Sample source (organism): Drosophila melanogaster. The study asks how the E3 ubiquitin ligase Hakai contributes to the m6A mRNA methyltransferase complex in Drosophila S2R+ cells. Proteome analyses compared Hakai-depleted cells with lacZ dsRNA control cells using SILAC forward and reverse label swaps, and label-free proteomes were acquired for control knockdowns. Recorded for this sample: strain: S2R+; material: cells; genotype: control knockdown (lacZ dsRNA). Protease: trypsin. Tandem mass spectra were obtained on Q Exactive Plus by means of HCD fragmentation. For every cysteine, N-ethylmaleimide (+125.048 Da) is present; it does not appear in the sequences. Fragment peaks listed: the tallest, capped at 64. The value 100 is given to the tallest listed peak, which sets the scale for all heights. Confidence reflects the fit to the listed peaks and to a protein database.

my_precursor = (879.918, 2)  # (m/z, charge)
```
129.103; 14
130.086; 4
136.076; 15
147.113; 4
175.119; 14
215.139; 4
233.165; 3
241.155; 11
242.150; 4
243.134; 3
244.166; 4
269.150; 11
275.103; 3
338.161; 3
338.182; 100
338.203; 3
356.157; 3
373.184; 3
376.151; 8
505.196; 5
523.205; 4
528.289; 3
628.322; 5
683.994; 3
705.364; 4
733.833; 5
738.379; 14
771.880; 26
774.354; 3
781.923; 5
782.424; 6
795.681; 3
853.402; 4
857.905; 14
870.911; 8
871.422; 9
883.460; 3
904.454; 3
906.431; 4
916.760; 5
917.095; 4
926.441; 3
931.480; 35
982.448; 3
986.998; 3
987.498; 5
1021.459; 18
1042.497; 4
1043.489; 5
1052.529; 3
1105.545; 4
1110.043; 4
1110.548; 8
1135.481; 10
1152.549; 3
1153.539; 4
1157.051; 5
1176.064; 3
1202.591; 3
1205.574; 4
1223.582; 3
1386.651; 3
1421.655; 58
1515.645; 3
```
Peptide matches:
1. TDRYAAVEDVVSDYR	99%
Modified residues: none
Chemical formula: C75H115N21O28
Precursor neutral mass: 1757.821 Da
Residues whose order the peaks leave open: T1-D2, A6-V7, V10-D13
Peaks accounted for:
```
129.103; 14 "?"
130.086; 4 "?"
136.076; 15 "immonium Y"
147.113; 4 "?"
175.119; 14 "y1"
215.139; 4 "?"
233.165; 3 "?"
241.155; 11 "?"
242.150; 4 "AAV internal"
243.134; 3 "?"
244.166; 4 "?"
269.150; 11 "?"
275.103; 3 "?"
338.161; 3 "?"
338.182; 100 "y2"
338.203; 3 "?"
356.157; 3 "b3-NH3"
373.184; 3 "b3"
376.151; 8 "?"
505.196; 5 "?"
523.205; 4 "?"
528.289; 3 "?"
628.322; 5 "?"
683.994; 3 "?"
705.364; 4 "?"
733.833; 5 "?"
738.379; 14 "y6"
771.880; 26 "y13++"
774.354; 3 "?"
781.923; 5 "?"
782.424; 6 "?"
795.681; 3 "?"
853.402; 4 "y7"
857.905; 14 "?"
870.911; 8 "p-H2O++"
871.422; 9 "?"
883.460; 3 "?"
904.454; 3 "?"
906.431; 4 "b8"
916.760; 5 "?"
917.095; 4 "?"
926.441; 3 "?"
931.480; 35 "?"
982.448; 3 "y8"
986.998; 3 "?"
987.498; 5 "?"
1021.459; 18 "b9"
1042.497; 4 "?"
1043.489; 5 "?"
1052.529; 3 "?"
1105.545; 4 "?"
1110.043; 4 "?"
1110.548; 8 "?"
1135.481; 10 "?"
1152.549; 3 "y10"
1153.539; 4 "?"
1157.051; 5 "?"
1176.064; 3 "?"
1202.591; 3 "?"
1205.574; 4 "y11-H2O"
1223.582; 3 "y11"
1386.651; 3 "y12"
1421.655; 58 "b13"
1515.645; 3 "?"
```